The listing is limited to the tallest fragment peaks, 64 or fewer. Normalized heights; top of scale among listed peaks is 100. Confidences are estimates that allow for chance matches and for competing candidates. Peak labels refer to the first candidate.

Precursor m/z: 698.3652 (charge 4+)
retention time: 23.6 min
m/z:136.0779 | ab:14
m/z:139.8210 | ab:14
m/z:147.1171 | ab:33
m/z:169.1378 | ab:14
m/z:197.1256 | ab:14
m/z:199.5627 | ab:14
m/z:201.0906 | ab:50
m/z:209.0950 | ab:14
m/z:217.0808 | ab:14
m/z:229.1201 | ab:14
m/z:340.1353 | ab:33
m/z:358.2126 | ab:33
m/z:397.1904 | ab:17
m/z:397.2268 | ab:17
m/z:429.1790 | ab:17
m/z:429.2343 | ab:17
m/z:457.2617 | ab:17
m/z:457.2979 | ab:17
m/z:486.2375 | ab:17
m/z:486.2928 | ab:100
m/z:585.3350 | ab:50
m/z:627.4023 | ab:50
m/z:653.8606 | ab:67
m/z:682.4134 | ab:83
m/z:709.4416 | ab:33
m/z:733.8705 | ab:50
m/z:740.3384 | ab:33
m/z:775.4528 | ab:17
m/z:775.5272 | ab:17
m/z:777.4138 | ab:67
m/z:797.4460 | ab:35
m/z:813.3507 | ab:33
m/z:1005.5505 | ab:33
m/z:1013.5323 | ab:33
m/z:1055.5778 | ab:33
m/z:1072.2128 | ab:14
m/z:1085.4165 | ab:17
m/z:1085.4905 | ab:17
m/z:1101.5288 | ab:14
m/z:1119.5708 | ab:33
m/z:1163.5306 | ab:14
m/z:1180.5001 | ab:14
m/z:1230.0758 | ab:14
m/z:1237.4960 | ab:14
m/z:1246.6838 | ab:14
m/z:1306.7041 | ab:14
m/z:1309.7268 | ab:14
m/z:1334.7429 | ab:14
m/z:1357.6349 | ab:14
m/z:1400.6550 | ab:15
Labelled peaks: 486.2928 = y4+ | 653.8606 = b13++ | 682.4134 = y6+ | 709.4416 = b7+ | 733.8705 = b14++ | 797.4460 = y7+ | 1119.5708 = b11-NH3+ | 1306.7041 = b13+
Proposed peptide: KGQAKPVPQSDGIC[+57.0215]AELDVDPVPELK (about even, 60%)
Observed mass: 2789.432 Da

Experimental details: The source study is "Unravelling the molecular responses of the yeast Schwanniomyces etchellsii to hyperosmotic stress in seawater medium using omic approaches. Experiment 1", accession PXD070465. Schwanniomyces etchellsii was grown in freshwater-based (YPD) or seawater-based (SW-YPD) medium and sampled at different growth stages. Proteomes were compared to find molecular features behind its halotolerance. Sample details: organism: Schwanniomyces etchellsii; strain: CECT 11406; material: yeast cells. Digestion: trypsin. MS/MS acquired on TripleTOF 6600+.